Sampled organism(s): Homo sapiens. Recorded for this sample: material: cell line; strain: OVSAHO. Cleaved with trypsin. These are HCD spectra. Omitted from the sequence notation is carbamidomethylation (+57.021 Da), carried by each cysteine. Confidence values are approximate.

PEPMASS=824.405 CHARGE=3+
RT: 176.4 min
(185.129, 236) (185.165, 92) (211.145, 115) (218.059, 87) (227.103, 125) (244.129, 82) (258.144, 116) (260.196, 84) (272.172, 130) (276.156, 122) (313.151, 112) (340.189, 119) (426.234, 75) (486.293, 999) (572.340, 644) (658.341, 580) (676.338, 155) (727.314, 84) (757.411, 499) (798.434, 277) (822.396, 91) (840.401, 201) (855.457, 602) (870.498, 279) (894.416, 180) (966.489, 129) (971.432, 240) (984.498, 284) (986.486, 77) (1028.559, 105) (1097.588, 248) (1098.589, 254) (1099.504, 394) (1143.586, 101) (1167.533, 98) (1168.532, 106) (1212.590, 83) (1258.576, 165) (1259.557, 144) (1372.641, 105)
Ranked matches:
- ALASCHSLMQLDDGTLVGDPLEK with an M+1 precursor | fairly high, 90%
Calculated monoisotopic mass: 2469.1880 Da; Explained intensity: 54%; Cleavages seen: 14 of 22; Taxon: Homo sapiens; Neutral mass: 2470.193 Da (M+1 peak); Order taken from the database: A1-L2, A3-C5, H6-S7, G14-T15, G18-D19, P20-L21, E22-K23
Peak assignments: b2 (185.129); internal-PL (211.145); y2-H2O (258.144); y2 (276.156); internal-PLE (340.189); y4 (486.293); y6 (658.341); b7 (727.314); y7 (757.411); b8-H2O (822.396); b8 (840.401); y8 (870.498); b9 (971.432); y18 2+ (984.498); y10 (1028.559); b10 (1099.504); y11 (1143.586); b11 (1212.590)